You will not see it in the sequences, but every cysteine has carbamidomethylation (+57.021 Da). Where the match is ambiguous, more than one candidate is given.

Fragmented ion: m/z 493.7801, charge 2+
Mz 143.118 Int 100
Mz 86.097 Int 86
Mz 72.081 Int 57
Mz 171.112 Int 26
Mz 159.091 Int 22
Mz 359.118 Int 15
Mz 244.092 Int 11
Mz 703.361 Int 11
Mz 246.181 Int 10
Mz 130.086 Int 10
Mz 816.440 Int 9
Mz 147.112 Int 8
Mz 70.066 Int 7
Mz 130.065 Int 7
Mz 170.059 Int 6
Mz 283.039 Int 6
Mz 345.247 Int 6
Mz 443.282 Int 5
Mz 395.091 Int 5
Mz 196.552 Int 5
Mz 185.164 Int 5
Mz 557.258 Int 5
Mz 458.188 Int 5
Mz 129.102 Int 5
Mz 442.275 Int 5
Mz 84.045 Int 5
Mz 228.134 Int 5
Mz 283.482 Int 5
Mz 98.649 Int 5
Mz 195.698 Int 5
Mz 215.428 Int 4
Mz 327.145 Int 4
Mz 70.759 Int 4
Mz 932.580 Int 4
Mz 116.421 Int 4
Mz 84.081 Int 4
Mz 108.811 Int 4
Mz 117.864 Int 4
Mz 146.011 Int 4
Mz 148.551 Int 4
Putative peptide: AVINEDVVK 0.99
Modifications: none
Calculated monoisotopic mass: 985.5444 Da
Share of listed intensity explained: 74%
Backbone bonds with an ion: 5 of 8
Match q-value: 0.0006
Annotated peaks: 72.081 imm(V), 84.045 imm(E-18), 84.081 imm(K-17), 86.097 imm(L/I), 129.102 y1-18, 130.086 y1-17, 143.118 a2, 147.112 y1, 171.112 b2, 228.134 IN internal, 244.092 NE internal, 246.181 y2, 345.247 y3, 359.118 NED internal, 458.188 NEDV internal, 703.361 y6, 816.440 y7

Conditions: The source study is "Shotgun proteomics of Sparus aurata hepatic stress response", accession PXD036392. Sample from Sparus aurata. Experimental condition: material: liver; trial: overcrowding; time: 54 days. The digestion used trypsin. MS instrument: Q Exactive.